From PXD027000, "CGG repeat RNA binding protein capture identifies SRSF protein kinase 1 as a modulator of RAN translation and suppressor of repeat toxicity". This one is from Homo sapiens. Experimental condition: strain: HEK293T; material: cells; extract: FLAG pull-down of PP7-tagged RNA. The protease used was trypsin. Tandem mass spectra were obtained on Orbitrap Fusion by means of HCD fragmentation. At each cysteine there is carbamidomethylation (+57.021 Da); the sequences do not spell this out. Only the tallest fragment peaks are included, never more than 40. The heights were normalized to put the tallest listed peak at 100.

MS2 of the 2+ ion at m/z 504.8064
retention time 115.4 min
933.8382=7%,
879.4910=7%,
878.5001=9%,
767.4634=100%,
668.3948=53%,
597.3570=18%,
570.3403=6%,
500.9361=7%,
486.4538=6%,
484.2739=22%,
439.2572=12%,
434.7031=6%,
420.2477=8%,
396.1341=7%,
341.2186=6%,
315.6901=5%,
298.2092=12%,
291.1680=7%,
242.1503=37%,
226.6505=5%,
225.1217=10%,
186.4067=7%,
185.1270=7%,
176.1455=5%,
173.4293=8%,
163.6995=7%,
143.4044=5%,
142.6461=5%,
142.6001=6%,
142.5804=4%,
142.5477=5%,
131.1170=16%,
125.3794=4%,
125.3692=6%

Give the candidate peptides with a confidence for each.
LQVALGELR[+10.0083] (almost certain, 99%)

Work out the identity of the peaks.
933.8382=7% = n/a,
879.4910=7% = n/a,
878.5001=9% = y8-NH3+,
767.4634=100% = y7+,
668.3948=53% = y6+,
597.3570=18% = y5+,
570.3403=6% = n/a,
500.9361=7% = n/a,
486.4538=6% = n/a,
484.2739=22% = y4+,
439.2572=12% = y8-H2O++,
434.7031=6% = n/a,
420.2477=8% = n/a,
396.1341=7% = n/a,
341.2186=6% = b3+,
315.6901=5% = n/a,
298.2092=12% = y2+,
291.1680=7% = n/a,
242.1503=37% = b2+,
226.6505=5% = n/a,
225.1217=10% = b2-NH3+,
186.4067=7% = n/a,
185.1270=7% = y1+,
176.1455=5% = n/a,
173.4293=8% = n/a,
163.6995=7% = n/a,
143.4044=5% = n/a,
142.6461=5% = n/a,
142.6001=6% = n/a,
142.5804=4% = n/a,
142.5477=5% = n/a,
131.1170=16% = n/a,
125.3794=4% = n/a,
125.3692=6% = n/a

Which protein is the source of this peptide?
E3 ubiquitin-protein ligase TRIM21 (TRIM21, P19474), residues 139 to 147.

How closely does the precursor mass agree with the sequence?
theoretical_mz=504.8074; error=-2.0 ppm.